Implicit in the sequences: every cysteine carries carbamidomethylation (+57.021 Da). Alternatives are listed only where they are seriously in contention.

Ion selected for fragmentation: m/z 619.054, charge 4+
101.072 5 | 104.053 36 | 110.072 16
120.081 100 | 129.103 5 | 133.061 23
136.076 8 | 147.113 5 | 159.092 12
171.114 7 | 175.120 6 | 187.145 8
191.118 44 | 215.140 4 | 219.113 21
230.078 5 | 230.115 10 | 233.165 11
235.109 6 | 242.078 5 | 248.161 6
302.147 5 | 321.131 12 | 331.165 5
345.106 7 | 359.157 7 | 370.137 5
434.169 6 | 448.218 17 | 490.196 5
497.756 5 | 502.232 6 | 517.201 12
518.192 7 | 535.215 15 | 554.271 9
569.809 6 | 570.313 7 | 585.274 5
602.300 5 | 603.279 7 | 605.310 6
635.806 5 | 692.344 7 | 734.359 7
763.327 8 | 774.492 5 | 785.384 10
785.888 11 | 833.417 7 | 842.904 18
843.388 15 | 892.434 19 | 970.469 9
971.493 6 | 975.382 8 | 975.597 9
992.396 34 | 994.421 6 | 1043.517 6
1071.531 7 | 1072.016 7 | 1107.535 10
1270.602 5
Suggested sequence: AFLGSDVVDWLYHHVEGFPER, probability 99%
Theoretical neutral mass: 2472.1862 Da
Precursor neutral mass: 2472.187 Da
Peptide ends: one end was not made by the enzyme
Residues whose order the peaks leave open: A1-F2, L3-V7, G17-E20
Ions assigned: 175.120: y1; 605.310: y5; 734.359: y6; 833.417: y7; 970.469: y8; 1107.535: y9; 554.271: y9 2+; 1270.602: y10; 635.806: y10 2+; 692.344: y11 2+; 785.384: y12 2+; 842.904: y13 2+; 892.434: y14 2+; 219.113: b2; 191.118: a2; 171.114: int LG; 359.157: int GSDV; 110.072: imm H; 120.081: imm F; 136.076: imm Y; 159.092: imm W; 785.888: y12 2+ M+1

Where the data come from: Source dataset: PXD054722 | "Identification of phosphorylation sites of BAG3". Sample: Homo sapiens. Conditions of this sample: strain: HEK293; material: cells; genotype: BAG3-FLAG + CaMKIIδ(D-S)-Myc overexpression; extract: anti-FLAG immunoprecipitate, BAG3 gel band, trypsin digest. Cleaved with trypsin. Data were collected with HCD fragmentation on Q Exactive.